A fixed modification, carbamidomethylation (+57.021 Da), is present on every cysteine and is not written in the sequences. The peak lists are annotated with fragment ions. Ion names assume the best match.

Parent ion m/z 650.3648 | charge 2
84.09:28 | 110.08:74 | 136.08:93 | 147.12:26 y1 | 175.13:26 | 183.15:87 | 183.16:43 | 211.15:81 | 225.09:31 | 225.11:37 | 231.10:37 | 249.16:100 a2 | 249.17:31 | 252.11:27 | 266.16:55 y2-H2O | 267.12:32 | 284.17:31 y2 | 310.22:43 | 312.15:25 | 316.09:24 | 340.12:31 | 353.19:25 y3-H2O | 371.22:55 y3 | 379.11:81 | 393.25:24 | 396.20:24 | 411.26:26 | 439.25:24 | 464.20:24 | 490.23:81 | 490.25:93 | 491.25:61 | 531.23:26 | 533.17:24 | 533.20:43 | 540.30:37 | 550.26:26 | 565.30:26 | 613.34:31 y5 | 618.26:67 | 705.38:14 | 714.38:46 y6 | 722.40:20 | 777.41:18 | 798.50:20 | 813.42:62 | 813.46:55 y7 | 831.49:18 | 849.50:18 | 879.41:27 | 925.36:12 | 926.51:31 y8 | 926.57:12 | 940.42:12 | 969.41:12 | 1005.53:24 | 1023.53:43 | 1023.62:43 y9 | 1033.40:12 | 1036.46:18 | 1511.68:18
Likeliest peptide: YIPLVTEISHK - 50% / YIPIVTEISHK - 50%
These differ only by I and L, which have the same mass.

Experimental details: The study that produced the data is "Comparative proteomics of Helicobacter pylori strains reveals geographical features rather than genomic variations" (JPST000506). Experimental condition: organism: Helicobacter pylori. Digest: trypsin.